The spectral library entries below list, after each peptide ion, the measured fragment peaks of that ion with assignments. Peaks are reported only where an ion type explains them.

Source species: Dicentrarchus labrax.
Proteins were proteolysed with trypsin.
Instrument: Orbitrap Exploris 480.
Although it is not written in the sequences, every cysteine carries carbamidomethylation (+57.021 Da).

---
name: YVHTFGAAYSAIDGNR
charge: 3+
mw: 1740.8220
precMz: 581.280
m_z: [120.081, 131.081, 136.076, 145.061, 157.134, 159.076, 173.055, 175.119, 185.129, 201.123, 229.119, 287.652, 346.183, 400.198, 424.205, 444.188, 461.210, 574.294, 630.303, 645.331, 648.309, 705.333, 714.352, 715.338, 732.363, 758.365, 776.370, 819.409, 829.395, 847.411, 877.409, 895.424, 1010.474, 1079.498]
height: [10, 5, 100, 17, 7, 5, 17, 12, 3, 4, 4, 3, 35, 5, 4, 5, 42, 36, 4, 21, 4, 5, 4, 3, 51, 5, 21, 4, 6, 31, 3, 7, 4, 5]
label: ["imm. F", "SA-CO internal", "imm. Y", "DG-CO internal", "AI-CO internal", "SA internal", "DG internal", "y1", "AI internal", "ID-CO internal", "ID internal", "y5²⁺", "y3", "b3", "b8²⁺", "y4-NH3", "y4", "y5", "b5-H2O", "y6", "b5", "b6", "y7-H2O", "y7-NH3", "y7", "b7-H2O", "b7", "a8", "b8-H2O", "b8", "y8-H2O", "y8", "b9", "b10-H2O"]
Reliability: near certain, 99%

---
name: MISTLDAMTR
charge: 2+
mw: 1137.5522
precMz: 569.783
m_z: [175.119, 217.137, 245.131, 332.163, 478.244, 593.273, 706.354, 807.401, 876.418, 894.435, 1007.521]
height: [5, 100, 13, 3, 24, 14, 12, 14, 4, 94, 8]
label: ["y1", "a2", "b2", "b3", "y4", "y5", "y6", "y7", "y8-H2O", "y8", "y9"]
Reliability: near certain, 99%

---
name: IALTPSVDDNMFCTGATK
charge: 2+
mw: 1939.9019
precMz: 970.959
m_z: [120.081, 129.102, 130.086, 147.113, 157.133, 171.113, 185.128, 187.144, 197.128, 199.108, 215.139, 248.161, 266.149, 268.165, 284.161, 286.176, 298.212, 319.197, 371.263, 376.218, 381.251, 399.188, 399.260, 477.266, 514.216, 637.298, 763.315, 771.831, 784.368, 813.356, 822.355, 915.398, 961.949, 1029.451, 1144.470, 1259.499, 1358.581, 1445.601, 1447.627, 1524.637, 1525.638, 1542.653, 1643.697]
height: [15, 23, 10, 16, 21, 5, 70, 13, 8, 3, 26, 10, 8, 9, 4, 21, 36, 3, 4, 10, 11, 8, 23, 11, 6, 15, 3, 44, 20, 4, 10, 10, 3, 12, 18, 30, 12, 18, 5, 5, 7, 100, 9]
label: ["imm. F", "y1-H2O", "y1-NH3", "y1", "a2", "TP-CO internal", "b2", "LT-CO internal", "LT-H2O internal", "TP internal", "LT internal", "y2", "PSV-H2O internal", "ALT-H2O internal", "PSV internal", "ALT internal", "b3", "y3", "a4", "y4", "b4-H2O", "PSVD internal", "b4", "y5", "PSVDD internal", "y6", "y14-NH3²⁺", "y14²⁺", "y7", "y15-H2O²⁺", "y15²⁺", "y8", "precursor-H2O²⁺", "y9", "y10", "y11", "y12", "y13", "b13-NH3", "y14-H2O", "y14-NH3", "y14", "y15"]
Reliability: near certain, 99%

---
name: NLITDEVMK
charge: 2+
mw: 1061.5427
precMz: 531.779
m_z: [129.102, 130.086, 147.113, 200.139, 228.134, 278.153, 341.220, 346.124, 377.221, 445.192, 459.207, 506.264, 621.290, 722.339, 835.423]
height: [40, 15, 30, 100, 29, 16, 9, 8, 7, 12, 7, 9, 7, 41, 45]
label: ["y1-H2O", "y1-NH3", "y1", "a2", "b2", "y2", "b3", "TDE internal", "y3", "TDEV internal", "ITDE internal", "y4", "y5", "y6", "y7"]
Reliability: near certain, 99%